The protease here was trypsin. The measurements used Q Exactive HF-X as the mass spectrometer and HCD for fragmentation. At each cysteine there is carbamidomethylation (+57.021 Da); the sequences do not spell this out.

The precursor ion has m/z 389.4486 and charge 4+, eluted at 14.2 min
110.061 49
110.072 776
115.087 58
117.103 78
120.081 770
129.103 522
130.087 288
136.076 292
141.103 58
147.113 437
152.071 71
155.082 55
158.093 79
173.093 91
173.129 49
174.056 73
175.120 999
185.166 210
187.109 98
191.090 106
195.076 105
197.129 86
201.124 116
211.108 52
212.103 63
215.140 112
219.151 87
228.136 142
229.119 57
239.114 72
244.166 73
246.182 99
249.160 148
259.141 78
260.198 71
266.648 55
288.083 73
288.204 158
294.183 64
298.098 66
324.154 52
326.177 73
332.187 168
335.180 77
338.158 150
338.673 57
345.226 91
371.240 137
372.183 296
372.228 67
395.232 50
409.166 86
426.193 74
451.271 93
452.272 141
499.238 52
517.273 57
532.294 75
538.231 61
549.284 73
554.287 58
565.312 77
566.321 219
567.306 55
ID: KCHFVDVHHTFK
Certainty: confident, 99%
Alternative assignments: none found
Elemental formula: C71H103N21O17S | Calculated mass: 1553.7562 Da | Matched intensity: 36% | Backbone bonds with an ion: 6 of 11 | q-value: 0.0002
Peak identities: {"y1": 147.113, "y2": 294.183, "y3": 395.232, "y4": 532.294, "y4++": 266.648, "y5++": 335.180, "b3": 426.193, "y1-H2O": 129.103, "y1-NH3": 130.087, "y5-H2O++": 326.177, "b3-NH3": 409.166, "imm(H)": 110.072, "imm(F)": 120.081}